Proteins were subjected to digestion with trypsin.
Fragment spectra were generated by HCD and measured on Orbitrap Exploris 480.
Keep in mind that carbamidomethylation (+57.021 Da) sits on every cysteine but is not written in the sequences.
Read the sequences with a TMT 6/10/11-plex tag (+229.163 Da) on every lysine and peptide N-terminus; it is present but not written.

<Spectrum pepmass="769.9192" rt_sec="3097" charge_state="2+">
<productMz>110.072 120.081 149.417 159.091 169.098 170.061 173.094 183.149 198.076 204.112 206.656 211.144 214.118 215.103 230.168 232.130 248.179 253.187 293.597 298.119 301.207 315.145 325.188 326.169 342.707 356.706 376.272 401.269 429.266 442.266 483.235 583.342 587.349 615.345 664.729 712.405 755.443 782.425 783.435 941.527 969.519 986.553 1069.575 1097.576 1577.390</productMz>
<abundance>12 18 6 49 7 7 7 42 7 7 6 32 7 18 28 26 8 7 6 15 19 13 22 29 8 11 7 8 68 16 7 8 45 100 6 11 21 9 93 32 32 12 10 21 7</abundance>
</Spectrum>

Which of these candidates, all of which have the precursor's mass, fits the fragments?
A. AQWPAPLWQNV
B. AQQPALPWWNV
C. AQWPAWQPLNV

The answer is C. Tally of matched b and y ions: 6 for A, 3 for B and 9 for C.

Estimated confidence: firm, 99%
Identified fragments:
mz,ion
159.091,immonium W
169.098,internal PA
183.149,internal PL-CO
211.144,internal PL
214.118,y2-H2O
215.103,y2-NH3
230.168,whole tag
232.130,y2
301.207,b1
315.145,internal QW
325.188,internal PLN
401.269,a2
429.266,b2
442.266,y4
483.235,internal QWPA
587.349,a3
615.345,b3
712.405,b4
755.443,a5
783.435,b5
969.519,b6
1069.575,a7
1097.576,b7